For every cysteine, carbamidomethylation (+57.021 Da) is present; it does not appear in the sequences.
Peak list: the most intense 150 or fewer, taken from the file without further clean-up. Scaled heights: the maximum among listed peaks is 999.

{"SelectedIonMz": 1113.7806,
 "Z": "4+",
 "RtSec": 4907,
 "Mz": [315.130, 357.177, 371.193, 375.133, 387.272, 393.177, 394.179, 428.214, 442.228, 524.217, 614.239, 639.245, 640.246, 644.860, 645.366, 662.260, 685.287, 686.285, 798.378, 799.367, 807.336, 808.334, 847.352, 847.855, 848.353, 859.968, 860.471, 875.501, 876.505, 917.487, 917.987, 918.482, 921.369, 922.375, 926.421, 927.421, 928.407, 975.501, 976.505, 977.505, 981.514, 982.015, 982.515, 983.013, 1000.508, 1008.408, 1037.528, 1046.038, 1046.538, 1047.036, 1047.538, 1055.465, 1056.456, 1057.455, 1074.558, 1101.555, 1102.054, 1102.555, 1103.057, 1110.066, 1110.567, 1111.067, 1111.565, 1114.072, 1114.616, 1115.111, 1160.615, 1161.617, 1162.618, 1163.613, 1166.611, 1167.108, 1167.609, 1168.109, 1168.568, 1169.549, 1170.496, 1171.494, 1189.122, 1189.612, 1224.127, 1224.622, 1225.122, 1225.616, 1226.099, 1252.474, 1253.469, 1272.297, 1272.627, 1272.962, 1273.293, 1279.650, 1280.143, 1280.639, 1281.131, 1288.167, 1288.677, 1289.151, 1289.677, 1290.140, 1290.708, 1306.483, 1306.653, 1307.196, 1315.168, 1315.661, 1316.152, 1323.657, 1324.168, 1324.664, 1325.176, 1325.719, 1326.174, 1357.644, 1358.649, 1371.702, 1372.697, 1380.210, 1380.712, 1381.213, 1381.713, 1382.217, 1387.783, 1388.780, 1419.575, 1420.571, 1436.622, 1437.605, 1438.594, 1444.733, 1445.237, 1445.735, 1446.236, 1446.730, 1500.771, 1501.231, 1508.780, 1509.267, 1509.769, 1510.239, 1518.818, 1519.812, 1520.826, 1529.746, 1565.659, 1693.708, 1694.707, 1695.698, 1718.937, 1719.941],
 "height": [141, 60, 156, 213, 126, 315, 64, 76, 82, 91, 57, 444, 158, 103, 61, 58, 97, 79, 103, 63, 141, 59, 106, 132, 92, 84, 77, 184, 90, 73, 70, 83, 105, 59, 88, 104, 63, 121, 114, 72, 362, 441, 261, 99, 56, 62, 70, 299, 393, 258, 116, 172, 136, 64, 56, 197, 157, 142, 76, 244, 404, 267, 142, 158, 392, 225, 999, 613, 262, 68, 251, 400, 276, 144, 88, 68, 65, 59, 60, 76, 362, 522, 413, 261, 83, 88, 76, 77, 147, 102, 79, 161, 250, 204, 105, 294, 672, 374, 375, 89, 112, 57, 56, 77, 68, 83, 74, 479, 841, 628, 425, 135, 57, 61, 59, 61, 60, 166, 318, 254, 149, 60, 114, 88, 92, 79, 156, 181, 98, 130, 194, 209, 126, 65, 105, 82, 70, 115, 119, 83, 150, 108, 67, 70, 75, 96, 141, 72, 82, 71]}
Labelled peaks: y3 +VIR (387.272), y7 (875.501), y10 +PGM (1160.615), y11++ +K (644.860), y12 +V (1387.783), y13 +M (1518.818), y15 +TV (1718.937), y15++ (859.968), y16++ +D (917.487), y18++ +GA (981.514), y19++ +E (1046.038), y20++ +Q (1110.066), y21++ +L (1166.611), y22++ +D (1224.127), y23++ +Q (1288.167), y24++ +A (1323.657), y25++ +I (1380.210), y26++ +E (1444.733), y27++ +Q (1508.780), y30+++ +EAL (1110.567), b3 +TYQ (393.177), b4 +M (524.217), b5 +D (639.245), b7 +PA (807.336), b8 +N (921.369), b9 +S (1008.408), b11 +DE (1252.474), b13 +AL (1436.622), b15 +QE (1693.708), y19-NH3++ (1037.528), y20-NH3++ (1101.555), y23-NH3++ (1279.650), y24-NH3++ (1315.168), y25-NH3++ (1371.702), b13-NH3 (1419.575), internal AQD (315.130), internal QDL (357.177), internal LQE (371.193), internal QMD (375.133), internal IAQD (428.214), internal EALQ (442.228), internal PANSDE (614.239), b3 M+1 (394.179), b5 M+1 (640.246), y11++ M+1 (645.366), b7 M+1 (808.334), y15++ M+1 (860.471), y7 M+1 (876.505), y16++ M+1 (917.987), y16++ M+2 (918.482), b8 M+1 (922.375), y18++ M+1 (982.015), y18++ M+2 (982.515), y18++ M+3 (983.013), y19++ M+1 (1046.538), y19++ M+2 (1047.036), y19++ M+3 (1047.538), y20-NH3++ M+1 (1102.054), y20-NH3++ M+2 (1102.555), y20-NH3++ M+3 (1103.057), y10 M+1 (1161.617), y10 M+2 (1162.618), y10 M+3 (1163.613), y21++ M+1 (1167.108), y21++ M+2 (1167.609), y21++ M+3 (1168.109), y22++ M+1 (1224.622), y22++ M+2 (1225.122), y22++ M+3 (1225.616), b11 M+1 (1253.469), y23-NH3++ M+1 (1280.143), y23-NH3++ M+2 (1280.639), y23-NH3++ M+3 (1281.131), y23++ M+1 (1288.677), y24-NH3++ M+1 (1315.661), y24-NH3++ M+2 (1316.152), y24++ M+1 (1324.168), y24++ M+2 (1324.664), y24++ M+3 (1325.176), y25++ M+1 (1380.712), y25++ M+2 (1381.213), y25++ M+3 (1381.713), y12 M+1 (1388.780), b13-NH3 M+1 (1420.571), b13 M+1 (1437.605), b13 M+2 (1438.594), y26++ M+1 (1445.237), y26++ M+2 (1445.735), y26++ M+3 (1446.236), y27++ M+1 (1509.267), y27++ M+2 (1509.769), y13 M+1 (1519.812), y13 M+2 (1520.826), b15 M+1 (1694.707), b15 M+2 (1695.698), y15 M+1 (1719.941)
Sequences that fit: {"TYQMDPANSDEALQEIAQDLQEGADTVMVKPGMPYLDVIR": "high"}
Modifications: none; Formula: C191H303N49O67S3; Share of listed intensity explained: 77%; Backbone bonds with an ion: 26 of 39; Protein: Delta-aminolevulinic acid dehydratase (hemB, A0A6L9JMR6); Taxon: Photorhabdus laumondii; Stretches of unproven order: T1-Q3, P6-A7, A12-L13, G23-A24, T26-V27, P31-M33, P34-D37, V38-R40

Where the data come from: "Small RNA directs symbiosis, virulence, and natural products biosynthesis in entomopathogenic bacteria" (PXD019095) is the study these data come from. The biological material was derived from Photorhabdus laumondii. Protease: trypsin. Note that the instrument was Q Exactive.